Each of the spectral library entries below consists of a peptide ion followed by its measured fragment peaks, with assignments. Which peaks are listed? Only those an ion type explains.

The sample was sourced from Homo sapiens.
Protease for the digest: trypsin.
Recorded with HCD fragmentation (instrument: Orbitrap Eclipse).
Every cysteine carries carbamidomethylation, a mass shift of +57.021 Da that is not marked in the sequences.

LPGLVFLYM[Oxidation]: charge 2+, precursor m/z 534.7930
86.096 74 immonium L/I
102.055 12 y1-CH4SO+
120.080 43 immonium F
136.075 75 immonium Y
155.081 16 int PG
166.053 100 y1+
268.165 27 b3+
329.117 42 y2+
360.231 9 int LVF
367.235 12 int PGLV
442.198 16 y3+
480.322 15 b5+
589.271 17 y4+
627.388 16 b6+
740.471 33 b7+
903.532 34 b8+
ID confidence: confident

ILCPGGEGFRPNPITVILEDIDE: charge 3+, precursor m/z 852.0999
120.081 100 immonium F
130.049 11 y1-H2O+
133.043 26 immonium C(cam)
148.061 20 y1+
199.180 39 a2+
227.175 28 b2+
263.088 71 y2+
344.147 17 int DID
358.160 16 y3-H2O+
387.207 30 b3+
649.811 26 b12++
733.322 19 y6+
805.406 16 b15++
846.426 57 y7+
854.944 31 b16++
911.494 47 b17++
968.041 20 b18++
1032.555 26 b19++
1090.049 35 b20++
1146.609 19 b21++
1147.114 40 b21++ 13C
ID confidence: confident

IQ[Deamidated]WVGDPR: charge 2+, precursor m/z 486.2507
86.096 35 immonium L/I
112.087 2 immonium R-NH3
158.092 2 y1-NH3+
159.092 21 immonium W
175.119 17 y1+
215.139 15 a2+
225.125 1 b2-H2O+
243.135 20 b2+
254.160 2 y2-H2O+
255.145 7 y2-NH3+
258.160 5 int WV-CO
272.172 100 y2+
286.154 2 int WV
356.674 1 y6-NH3++
365.189 5 y6++
412.191 1 b3-NH3+
429.216 7 b3+
444.221 10 y4+
458.206 6 int WVGD
500.285 2 a4+
528.284 3 b4+
543.291 8 y5+
700.334 7 b6+
729.372 28 y6+
858.413 3 y7+
ID confidence: confident

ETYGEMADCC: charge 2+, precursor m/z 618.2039
133.043 36 immonium C(cam)
136.075 56 immonium Y
179.048 100 y1+
187.071 11 int GE
213.087 14 b2-H2O+
276.066 17 int DC
318.113 13 int GEM
321.069 12 y2-H2O+
339.078 49 y2+
350.135 24 int YGE
376.151 18 b3-H2O+
433.172 14 b4-H2O+
454.107 44 y3+
525.145 42 y4+
580.227 29 b5+
656.186 33 y5+
711.260 18 b6+
782.302 18 b7+
897.319 14 b8+
1057.346 20 b9+
ID confidence: confident